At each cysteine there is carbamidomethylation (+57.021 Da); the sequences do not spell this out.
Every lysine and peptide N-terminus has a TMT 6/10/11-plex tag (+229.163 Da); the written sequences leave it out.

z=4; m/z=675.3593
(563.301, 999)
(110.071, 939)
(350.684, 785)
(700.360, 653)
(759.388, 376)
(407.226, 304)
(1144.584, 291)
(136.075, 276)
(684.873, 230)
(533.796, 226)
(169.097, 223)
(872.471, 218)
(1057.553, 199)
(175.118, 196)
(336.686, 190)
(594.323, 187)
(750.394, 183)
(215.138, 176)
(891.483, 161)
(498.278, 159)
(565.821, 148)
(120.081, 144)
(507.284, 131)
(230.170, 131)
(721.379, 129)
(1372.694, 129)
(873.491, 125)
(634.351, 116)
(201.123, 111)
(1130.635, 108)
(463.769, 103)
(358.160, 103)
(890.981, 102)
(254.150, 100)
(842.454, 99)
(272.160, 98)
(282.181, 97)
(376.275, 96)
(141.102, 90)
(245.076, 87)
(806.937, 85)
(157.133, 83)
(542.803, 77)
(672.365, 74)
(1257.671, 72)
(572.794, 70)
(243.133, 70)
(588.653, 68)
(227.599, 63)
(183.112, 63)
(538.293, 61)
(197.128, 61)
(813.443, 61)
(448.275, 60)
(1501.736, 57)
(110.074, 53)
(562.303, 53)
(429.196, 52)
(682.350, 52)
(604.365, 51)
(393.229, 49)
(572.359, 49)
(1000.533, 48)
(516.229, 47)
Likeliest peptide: AFDHILSAIEDISGQIGHNYLR [0.99]
PTMs: only the fixed ones; Share of listed intensity explained: 73%; Bond coverage: 16 of 21; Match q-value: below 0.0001; From protein: Sodium/hydrogen exchanger 3 (Slc9a3, G3X939); Location: 478-499; Protein's organism: Mus musculus; Observed mass: 2697.408 Da
Fragment assignments:
110.071  imm. H
120.081  imm. F
136.075  imm. Y
175.118  y1+
183.112  internal LS-H2O
201.123  internal LS
215.138  internal IE-CO
230.170  tag ion
243.133  internal IE
245.076  internal ED
254.150  internal LSA-H2O
272.160  internal LSA
350.684  b4++
358.160  internal IED
407.226  b5++
429.196  internal AIED
448.275  b2+
463.769  b6++
498.278  b7-H2O++
507.284  b7++
533.796  b8-H2O++
542.803  b8++
563.301  b3+
572.794  y10++
672.365  a4+
682.350  b4-H2O+
700.360  b4+
721.379  b11++
759.388  y6+
813.443  b5+
872.471  y7+
1000.533  y8+
1057.553  y9+
1144.584  y10+
1257.671  y11+
1372.694  y12+
1501.736  y13+

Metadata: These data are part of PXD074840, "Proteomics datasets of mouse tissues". The biological material was derived from Mus musculus. Recorded for this sample: strain: C57BL/6N; sex: male and female mixed in TMT set. Proteins were proteolysed with trypsin. Fragment spectra were generated by HCD and measured on Orbitrap Exploris 240.